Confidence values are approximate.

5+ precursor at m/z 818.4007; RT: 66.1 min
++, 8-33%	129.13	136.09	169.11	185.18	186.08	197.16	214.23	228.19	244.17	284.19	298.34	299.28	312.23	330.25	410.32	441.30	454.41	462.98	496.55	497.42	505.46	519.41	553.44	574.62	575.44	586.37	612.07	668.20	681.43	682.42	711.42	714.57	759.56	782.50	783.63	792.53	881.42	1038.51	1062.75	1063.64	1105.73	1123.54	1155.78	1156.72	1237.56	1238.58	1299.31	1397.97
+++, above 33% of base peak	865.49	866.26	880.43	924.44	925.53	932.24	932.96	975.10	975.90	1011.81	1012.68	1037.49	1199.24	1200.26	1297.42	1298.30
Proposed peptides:
* VNGSSHVENIQGAGGSPVSWEHFFHSLMLYHEHLRK via the M+1 peak - long shot, 35%
Neutral mass: 4086.967 Da (M+1 peak)
Marked peaks: 129.13 y1-H2O+, 136.09 imm. Y, 197.16 b2-NH3+, 214.23 b2+, 330.25 a4+, 410.32 y6++, 462.98 b9++, 519.41 b10++, 553.44 y4+, 612.07 b12++, 681.43 b7+, 682.42 y5+, 782.50 y12++ or a8+, 792.53 b8-H2O+, 865.49 y20+++, 880.43 b19-H2O++, 924.44 b9+, 925.53 b9+ isotope, 932.24 y23+++, 975.10 y25+++, 1037.49 b10+, 1038.51 b10+ isotope, 1062.75 y16++, 1155.78 y17++, 1199.24 y18++, 1297.42 y20++, 1397.97 y23++

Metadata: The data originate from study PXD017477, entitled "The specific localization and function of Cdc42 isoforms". The biological material was derived from Homo sapiens. Recorded for this sample: strain: HEK; material: cell lysate; extract: GFP-Trap immunoprecipitation, on-bead trypsin/LysC digest; time: 2 days after transfection. The proteins underwent trypsin digestion. MS instrument: Orbitrap Fusion | fragmentation: HCD. The fragment scans are low resolution (about ±0.5 m/z).